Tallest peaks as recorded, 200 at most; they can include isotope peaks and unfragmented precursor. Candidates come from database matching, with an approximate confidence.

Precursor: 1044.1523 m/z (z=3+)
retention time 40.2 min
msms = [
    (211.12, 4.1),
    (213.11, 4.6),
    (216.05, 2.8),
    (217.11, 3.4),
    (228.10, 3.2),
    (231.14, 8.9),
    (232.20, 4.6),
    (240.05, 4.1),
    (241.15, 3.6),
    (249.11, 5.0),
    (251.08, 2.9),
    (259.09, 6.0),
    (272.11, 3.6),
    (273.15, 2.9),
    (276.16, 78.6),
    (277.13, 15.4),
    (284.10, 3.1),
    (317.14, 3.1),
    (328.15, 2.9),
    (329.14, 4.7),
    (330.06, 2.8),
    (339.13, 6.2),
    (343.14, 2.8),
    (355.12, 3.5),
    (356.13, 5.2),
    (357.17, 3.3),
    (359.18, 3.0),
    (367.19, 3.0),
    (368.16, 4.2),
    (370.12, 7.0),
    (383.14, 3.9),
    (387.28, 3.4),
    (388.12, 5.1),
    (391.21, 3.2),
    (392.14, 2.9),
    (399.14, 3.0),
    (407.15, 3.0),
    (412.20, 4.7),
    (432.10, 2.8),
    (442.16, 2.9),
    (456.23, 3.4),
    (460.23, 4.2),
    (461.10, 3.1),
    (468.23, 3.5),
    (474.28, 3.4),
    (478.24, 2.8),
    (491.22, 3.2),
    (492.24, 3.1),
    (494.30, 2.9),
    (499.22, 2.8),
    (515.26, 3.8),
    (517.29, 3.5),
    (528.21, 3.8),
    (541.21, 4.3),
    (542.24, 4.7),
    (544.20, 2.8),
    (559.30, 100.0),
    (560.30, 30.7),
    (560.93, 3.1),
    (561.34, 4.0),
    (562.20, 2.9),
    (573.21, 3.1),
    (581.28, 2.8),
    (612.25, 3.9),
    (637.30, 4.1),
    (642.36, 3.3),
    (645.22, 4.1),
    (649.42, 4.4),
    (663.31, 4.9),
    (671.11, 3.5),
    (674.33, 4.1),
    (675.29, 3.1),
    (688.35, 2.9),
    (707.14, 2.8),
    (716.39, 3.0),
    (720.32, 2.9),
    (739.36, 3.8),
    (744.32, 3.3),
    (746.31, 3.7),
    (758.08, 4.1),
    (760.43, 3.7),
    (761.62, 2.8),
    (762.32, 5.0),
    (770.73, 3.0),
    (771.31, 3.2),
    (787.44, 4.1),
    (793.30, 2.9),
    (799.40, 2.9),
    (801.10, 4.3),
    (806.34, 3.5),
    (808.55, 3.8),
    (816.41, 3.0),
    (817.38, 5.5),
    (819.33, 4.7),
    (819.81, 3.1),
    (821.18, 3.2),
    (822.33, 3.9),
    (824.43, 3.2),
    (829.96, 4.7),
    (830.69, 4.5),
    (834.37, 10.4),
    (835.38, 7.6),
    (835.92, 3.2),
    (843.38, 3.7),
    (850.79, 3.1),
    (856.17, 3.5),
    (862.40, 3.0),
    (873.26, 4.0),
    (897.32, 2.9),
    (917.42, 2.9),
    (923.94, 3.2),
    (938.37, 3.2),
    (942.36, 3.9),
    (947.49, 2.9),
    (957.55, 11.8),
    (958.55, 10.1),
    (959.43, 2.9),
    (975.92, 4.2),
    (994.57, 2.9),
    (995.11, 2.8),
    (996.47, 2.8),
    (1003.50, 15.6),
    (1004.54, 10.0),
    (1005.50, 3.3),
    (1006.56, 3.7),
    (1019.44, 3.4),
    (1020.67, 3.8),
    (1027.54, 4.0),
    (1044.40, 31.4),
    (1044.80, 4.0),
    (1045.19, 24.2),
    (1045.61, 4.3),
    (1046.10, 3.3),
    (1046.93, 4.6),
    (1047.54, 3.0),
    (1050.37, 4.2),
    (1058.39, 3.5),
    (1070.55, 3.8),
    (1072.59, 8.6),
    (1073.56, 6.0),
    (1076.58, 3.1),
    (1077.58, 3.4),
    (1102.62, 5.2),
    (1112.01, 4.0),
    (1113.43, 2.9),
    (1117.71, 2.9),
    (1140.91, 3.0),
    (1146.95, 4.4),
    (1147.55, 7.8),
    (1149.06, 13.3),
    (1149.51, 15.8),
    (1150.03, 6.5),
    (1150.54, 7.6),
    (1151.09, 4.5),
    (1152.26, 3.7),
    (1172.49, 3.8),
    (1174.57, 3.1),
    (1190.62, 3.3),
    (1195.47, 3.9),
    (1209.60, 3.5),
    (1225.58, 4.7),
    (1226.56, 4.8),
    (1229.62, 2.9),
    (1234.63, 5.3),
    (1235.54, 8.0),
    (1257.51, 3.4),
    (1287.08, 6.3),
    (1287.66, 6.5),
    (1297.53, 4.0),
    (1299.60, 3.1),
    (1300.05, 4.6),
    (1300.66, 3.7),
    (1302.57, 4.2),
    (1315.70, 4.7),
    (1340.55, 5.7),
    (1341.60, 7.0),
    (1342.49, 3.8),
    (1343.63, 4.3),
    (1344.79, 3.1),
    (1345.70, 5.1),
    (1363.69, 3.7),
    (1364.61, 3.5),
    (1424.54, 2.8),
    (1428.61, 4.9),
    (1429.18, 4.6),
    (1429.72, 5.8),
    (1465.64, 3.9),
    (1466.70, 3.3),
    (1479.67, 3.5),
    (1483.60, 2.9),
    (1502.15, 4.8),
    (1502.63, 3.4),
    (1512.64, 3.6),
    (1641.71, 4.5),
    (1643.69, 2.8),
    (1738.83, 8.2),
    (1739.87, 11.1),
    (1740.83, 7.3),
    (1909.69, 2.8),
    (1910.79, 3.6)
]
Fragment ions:
276.16,y2 or b2
391.21,y3
559.30,y5
560.30,y5 iso1
663.31,b5
674.33,y6
720.32,b6
787.44,y7
816.41,b7-H2O
834.37,b7
957.55,y9
1072.59,y10
1073.56,y10 iso1
1149.51,y20^2
1257.51,b10
1502.63,b13
1739.87,b15-H2O
Best candidate: KFEEEGNPYYSSARVWDDGIIDPADTR
Probability correct: 0.99
Not ruled out: nothing close
Elemental formula: C138H200N36O48 | Theoretical neutral mass: 3129.4316 Da | Precursor mass error: +1.1 ppm | Cleavages seen: 11 of 26 | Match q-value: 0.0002 | Organism: Homo sapiens | Precursor neutral mass: 3129.435 Da | Stretches of unproven order: K1-E5, P8-Y10, S11-A13, R14-D17, G19-I20, P23-A24, D25-R27

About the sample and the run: Sample: Homo sapiens. Proteolytic enzyme: trypsin. Run on LTQ Orbitrap, fragmented with HCD. Fragment masses are of low resolution, good to about 0.5 m/z.